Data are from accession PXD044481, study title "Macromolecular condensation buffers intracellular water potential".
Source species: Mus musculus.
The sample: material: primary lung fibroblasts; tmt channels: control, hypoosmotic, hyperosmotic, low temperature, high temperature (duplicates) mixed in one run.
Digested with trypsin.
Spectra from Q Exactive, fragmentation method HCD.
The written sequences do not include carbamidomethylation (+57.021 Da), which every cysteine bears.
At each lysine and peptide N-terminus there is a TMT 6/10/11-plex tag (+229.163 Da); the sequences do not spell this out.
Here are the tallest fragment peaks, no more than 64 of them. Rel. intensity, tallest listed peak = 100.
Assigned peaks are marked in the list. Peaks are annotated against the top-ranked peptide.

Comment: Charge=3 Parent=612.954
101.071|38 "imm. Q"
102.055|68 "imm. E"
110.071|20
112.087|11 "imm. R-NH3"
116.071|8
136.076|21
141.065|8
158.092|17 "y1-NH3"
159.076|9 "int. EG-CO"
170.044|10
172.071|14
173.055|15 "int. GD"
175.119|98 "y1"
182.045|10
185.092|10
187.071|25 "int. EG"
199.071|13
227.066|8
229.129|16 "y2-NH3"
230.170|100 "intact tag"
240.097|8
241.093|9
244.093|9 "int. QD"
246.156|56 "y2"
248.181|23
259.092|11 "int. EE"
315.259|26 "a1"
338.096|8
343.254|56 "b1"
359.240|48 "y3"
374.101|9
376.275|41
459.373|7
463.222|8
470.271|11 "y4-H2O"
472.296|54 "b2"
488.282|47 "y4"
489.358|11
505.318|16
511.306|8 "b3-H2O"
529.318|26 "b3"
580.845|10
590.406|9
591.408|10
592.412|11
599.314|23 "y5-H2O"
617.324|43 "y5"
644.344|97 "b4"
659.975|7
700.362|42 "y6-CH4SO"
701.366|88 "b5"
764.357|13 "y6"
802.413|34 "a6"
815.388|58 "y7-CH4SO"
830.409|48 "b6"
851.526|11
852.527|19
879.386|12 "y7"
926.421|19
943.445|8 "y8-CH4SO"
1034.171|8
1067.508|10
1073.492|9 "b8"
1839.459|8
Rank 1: IEGDGEQDM(ox)EEIAR
Posterior probability: 99%
Modified residues: oxidation on M9; Chemical formula: C71[13C]4H122N19[15N]O31S; Monoisotopic mass: 1835.8410 Da; Matched intensity: 76%; Cleavages seen: 13 of 13; From protein: Caldesmon 1 (Cald1, E9QA15); Measured neutral mass: 1835.840 Da; Stretches of unproven order: none